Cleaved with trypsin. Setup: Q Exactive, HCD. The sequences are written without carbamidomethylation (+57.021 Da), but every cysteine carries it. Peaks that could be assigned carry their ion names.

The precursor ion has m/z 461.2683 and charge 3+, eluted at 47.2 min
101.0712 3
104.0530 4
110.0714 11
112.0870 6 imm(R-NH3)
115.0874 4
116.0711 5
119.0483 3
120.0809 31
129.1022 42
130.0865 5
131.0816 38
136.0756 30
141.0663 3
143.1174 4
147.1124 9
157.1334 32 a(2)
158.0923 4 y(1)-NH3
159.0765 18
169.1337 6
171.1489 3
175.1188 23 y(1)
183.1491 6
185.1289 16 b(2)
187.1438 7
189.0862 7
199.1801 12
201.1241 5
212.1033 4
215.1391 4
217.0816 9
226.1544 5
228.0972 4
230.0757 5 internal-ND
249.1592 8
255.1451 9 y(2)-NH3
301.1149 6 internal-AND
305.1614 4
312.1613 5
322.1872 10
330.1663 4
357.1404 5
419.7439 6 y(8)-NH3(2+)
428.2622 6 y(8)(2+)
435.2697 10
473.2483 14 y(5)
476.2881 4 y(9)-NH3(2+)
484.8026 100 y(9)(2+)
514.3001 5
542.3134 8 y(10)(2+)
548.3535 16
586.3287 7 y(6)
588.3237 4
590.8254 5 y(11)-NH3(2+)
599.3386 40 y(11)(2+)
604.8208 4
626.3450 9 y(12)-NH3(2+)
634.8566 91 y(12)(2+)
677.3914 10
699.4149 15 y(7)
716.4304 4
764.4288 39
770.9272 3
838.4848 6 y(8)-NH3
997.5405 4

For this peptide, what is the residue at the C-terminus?
Arginine, symbol R.

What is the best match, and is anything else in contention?
IANDLRLLGSGPR
Confidence in the match: confident, 99%
Alternative assignments: none

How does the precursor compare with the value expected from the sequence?
From the calculated m/z, 461.2685, an error of -0.5 ppm follows.

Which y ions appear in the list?
y1, y5, y6, y7, y8, y9, y10, y11 and y12.

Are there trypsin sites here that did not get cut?
1 (after R6).